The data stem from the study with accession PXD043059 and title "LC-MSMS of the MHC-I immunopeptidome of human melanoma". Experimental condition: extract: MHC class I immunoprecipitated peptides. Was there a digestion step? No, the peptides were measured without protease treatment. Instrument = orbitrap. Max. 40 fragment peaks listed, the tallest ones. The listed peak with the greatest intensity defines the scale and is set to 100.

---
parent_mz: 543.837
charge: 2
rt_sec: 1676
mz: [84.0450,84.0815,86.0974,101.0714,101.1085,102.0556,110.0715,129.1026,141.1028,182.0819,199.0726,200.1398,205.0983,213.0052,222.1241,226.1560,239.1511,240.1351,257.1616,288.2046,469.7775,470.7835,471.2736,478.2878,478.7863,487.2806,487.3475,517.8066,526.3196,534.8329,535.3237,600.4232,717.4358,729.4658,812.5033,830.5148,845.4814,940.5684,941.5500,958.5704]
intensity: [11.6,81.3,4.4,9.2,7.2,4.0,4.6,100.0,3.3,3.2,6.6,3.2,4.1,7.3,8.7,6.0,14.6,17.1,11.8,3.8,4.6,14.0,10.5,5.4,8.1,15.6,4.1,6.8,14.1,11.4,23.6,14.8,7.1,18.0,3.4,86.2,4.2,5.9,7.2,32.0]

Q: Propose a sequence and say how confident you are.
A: KQTEIAKRL
How sure: almost certain

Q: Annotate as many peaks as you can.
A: E-H2O immonium (84.0450) | K-NH3 immonium (84.0815) | L/I immonium (86.0974) | Q immonium (101.0714) | a1 (101.1085) | E immonium (102.0556) | AK internal (200.1398) | b2-H2O (239.1511) | b2-NH3 (240.1351) | b2 (257.1616) | y2 (288.2046) | b8-NH3^2 (469.7775) | y8-H2O^2 (470.7835) | y8-NH3^2 (471.2736) | b8^2 (478.2878) | prec-H2O^2 (534.8329) | prec-NH3^2 (535.3237) | y5 (600.4232) | y6 (729.4658) | y7-H2O (812.5033) | y7 (830.5148) | y8-H2O (940.5684) | y8-NH3 (941.5500) | y8 (958.5704)

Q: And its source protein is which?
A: Transducin-like enhancer protein 1 (TLE1, Q04724), residues 77 to 85 (shared; other genes: 1).

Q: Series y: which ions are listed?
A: y2, y5, y6, y7 and y8.